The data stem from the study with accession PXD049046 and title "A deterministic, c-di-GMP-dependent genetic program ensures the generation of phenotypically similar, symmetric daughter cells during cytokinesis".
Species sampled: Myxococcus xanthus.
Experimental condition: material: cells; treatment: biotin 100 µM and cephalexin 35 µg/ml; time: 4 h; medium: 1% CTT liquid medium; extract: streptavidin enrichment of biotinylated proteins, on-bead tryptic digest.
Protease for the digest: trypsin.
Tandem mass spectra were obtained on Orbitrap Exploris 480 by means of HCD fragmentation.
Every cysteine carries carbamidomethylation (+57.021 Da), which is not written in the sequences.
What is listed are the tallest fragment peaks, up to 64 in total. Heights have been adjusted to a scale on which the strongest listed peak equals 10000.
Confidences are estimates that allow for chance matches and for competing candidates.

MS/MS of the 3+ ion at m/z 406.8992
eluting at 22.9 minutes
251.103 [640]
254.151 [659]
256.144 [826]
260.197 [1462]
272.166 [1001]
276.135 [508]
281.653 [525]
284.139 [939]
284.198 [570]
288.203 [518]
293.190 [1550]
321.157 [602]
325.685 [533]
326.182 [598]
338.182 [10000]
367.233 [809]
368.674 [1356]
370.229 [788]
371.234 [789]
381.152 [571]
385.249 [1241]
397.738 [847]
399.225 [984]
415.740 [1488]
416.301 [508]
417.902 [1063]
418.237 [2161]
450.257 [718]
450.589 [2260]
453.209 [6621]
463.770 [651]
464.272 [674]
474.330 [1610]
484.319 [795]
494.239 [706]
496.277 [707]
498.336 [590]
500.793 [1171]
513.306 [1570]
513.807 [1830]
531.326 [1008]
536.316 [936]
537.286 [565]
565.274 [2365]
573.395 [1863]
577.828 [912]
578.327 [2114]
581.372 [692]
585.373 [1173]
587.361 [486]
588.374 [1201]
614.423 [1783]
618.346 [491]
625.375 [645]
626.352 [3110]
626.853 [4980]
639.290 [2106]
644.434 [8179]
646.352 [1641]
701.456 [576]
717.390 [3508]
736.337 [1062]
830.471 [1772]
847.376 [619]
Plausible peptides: {"FAGLLADDRLK": "weak, 50%", "FAGILADDRLK": "weak, 50%"}
The sequence fits with Ile and with Leu.
Marked peaks, assuming the first: y2+ at 260.197, y3+ at 416.301, y4+ at 531.326, y5+ at 646.352, y6+ at 717.390, y7+ at 830.471, y7++ at 415.740, y9++ at 500.793, y10++ at 536.316, b3+ at 276.135, y8-NH3++ at 463.770, y8-NH3++ 13C at 464.272